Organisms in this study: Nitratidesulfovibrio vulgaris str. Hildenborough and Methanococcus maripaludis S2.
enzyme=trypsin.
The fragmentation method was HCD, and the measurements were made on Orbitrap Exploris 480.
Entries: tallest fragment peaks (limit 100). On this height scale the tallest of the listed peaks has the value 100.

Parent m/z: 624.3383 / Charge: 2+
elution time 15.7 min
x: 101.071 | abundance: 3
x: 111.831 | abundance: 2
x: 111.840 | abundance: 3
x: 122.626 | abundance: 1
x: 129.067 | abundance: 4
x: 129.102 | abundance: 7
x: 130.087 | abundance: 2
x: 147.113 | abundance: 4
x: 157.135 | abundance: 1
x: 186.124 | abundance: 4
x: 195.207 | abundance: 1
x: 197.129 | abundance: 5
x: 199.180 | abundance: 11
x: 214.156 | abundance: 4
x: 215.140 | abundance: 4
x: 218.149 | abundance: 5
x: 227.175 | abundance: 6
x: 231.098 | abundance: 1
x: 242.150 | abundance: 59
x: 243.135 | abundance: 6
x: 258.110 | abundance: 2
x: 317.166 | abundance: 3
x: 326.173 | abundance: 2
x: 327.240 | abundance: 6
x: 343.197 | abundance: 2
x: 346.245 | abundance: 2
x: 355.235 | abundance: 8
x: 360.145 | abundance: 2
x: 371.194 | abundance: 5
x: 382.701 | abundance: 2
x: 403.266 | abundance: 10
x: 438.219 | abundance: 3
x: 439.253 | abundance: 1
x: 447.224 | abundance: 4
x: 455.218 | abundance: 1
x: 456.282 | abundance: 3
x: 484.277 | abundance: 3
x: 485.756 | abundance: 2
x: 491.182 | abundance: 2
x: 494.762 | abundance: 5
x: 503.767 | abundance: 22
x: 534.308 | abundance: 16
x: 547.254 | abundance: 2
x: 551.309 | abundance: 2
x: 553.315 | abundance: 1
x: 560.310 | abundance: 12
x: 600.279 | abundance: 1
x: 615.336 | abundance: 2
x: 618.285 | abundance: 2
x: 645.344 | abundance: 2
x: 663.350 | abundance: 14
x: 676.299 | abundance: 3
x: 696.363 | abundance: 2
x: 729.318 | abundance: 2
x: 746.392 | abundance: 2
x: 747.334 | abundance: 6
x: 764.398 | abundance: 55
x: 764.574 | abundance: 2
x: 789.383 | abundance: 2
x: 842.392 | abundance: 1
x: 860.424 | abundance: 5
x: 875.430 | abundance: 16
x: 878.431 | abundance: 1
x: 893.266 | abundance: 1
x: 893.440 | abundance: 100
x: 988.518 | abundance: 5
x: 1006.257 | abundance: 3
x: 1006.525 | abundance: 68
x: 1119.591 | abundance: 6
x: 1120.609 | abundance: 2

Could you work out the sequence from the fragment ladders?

Precursor: m/z 624.3383; charge: 2+; neutral mass: 1246.662 Da.

y ladder as read from the C-terminus, with water plus a proton (19.018) as the base:
y1 147.113: +128.095 = K
y2 218.149: +71.036 = A
y3 346.245: +128.096 = K
y4 403.266: +57.021 = G
y5 534.308: +131.042 = M
y6 663.350: +129.042 = E
y7 764.398: +101.048 = T
y8 893.440: +129.042 = E
y9 1006.525: +113.085 = L/I
From the end of the y ladder to the whole peptide (MH+): 241.14 = possibly L/I + Q (order not shown)

Start at 1.007 (a proton) and follow the b series from the N-terminus:
b(n) 129.067: +128.060 = possibly Q, or A + G (order not shown)
b(n) 242.150: +113.083 = L/I
b(n) 355.235: +113.085 = L/I
b(n) 484.277: +129.042 = E

From these steps alone: <gap 128.060>LLETEMGKAK. Each L may be isoleucine.

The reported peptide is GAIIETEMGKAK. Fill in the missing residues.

The gap of 128.060 is GA, calculated 128.059.
Its calculated mass is 1246.659 Da, and the precursor gives 1246.662.

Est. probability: 0.99
Marked peaks: [(101.07, "a2"), (129.07, "b2"), (129.10, "y1-H2O"), (130.09, "y1-NH3"), (147.11, "y1"), (186.12, "internal-GK"), (199.18, "internal-II-CO"), (214.16, "a3"), (215.14, "internal-IE-CO"), (218.15, "y2"), (227.18, "internal-II"), (231.10, "internal-ET"), (242.15, "b3"), (243.14, "internal-IE"), (317.17, "internal-MGK"), (327.24, "a4"), (346.25, "y3"), (355.24, "b4"), (382.70, "y7++"), (403.27, "y4"), (438.22, "y8-H2O++"), (447.22, "y8++"), (456.28, "a5"), (484.28, "b5"), (491.18, "internal-ETEM"), (494.76, "y9-H2O++"), (503.77, "y9++"), (534.31, "y5"), (560.31, "y10++"), (615.34, "parent-H2O++"), (645.34, "y6-H2O"), (663.35, "y6"), (696.36, "b7-H2O"), (746.39, "y7-H2O"), (764.40, "y7"), (875.43, "y8-H2O"), (893.44, "y8"), (988.52, "y9-H2O"), (1006.53, "y9")]